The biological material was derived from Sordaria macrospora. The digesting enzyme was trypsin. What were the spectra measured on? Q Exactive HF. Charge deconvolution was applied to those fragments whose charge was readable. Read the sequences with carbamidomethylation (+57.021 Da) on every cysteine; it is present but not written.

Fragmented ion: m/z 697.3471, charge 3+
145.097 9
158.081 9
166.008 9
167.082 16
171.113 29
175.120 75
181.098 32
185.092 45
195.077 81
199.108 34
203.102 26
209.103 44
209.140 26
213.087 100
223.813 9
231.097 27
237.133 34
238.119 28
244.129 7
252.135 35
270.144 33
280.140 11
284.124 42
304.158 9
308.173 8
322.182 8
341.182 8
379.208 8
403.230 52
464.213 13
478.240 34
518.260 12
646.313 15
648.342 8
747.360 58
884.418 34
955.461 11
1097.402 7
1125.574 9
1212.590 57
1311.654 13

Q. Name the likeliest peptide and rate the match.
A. {"ETAPTAAHVSGLAHTQDVER": 0.99}

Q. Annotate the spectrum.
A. 175.120 is y1; 304.158 is y2; 403.230 is y3; 518.260 is y4; 646.313 is y5; 747.360 is y6; 884.418 is y7; 955.461 is y8; 478.240 is y8²⁺; 1125.574 is y10; 1212.590 is y11; 1311.654 is y12; 231.097 is b2; 213.087 is b2-H2O; 284.124 is b3-H2O; 203.102 is a2; 171.113 is internal GL; 181.098 is internal PT-H2O; 199.108 is internal PT; 209.103 is internal AH; 209.140 is internal HV-CO; 237.133 is internal HV; 244.129 is internal TAA; 252.135 is internal TAP-H2O; 270.144 is internal TAP; 280.140 is internal AAH; 308.173 is internal AHV; 341.182 is internal APTA; 379.208 is internal AAHV

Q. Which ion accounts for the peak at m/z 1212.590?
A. The peak at m/z 1212.590 is the ion y11, which here means the last 11 residues (SGLAHTQDVER), charge 1+.

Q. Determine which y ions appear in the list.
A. y1, y2, y3, y4, y5, y6, y7, y8, y10, y11 and y12.

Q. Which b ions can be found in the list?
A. b2.

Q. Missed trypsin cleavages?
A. None were missed.